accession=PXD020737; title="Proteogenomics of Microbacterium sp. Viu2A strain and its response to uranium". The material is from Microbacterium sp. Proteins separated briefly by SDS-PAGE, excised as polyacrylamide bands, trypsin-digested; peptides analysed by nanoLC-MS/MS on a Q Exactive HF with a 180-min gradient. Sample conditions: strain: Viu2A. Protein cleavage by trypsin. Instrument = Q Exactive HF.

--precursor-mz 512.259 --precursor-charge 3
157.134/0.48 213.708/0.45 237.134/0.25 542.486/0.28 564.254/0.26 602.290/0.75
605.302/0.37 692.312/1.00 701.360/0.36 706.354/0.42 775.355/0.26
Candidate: VHTTYVQTGSQTGR
P(correct): 0.90
Not ruled out: nothing close
Mods: none; Elemental formula: C64H103N21O23; Theoretical neutral mass: 1533.7536 Da; Cleavages seen: 5 of 13; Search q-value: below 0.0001; Protein: DNA polymerase I (polA, A0A4Y4B5C0); Protein positions: 602-615; Measured neutral mass: 1533.755 Da; Residues whose order the peaks leave open: V1-H2, T3-Y5, G9-R14
Explained peaks: b2 = 237.134; b5 = 602.290; y6 = 605.302; b6 = 701.360; y7 = 706.354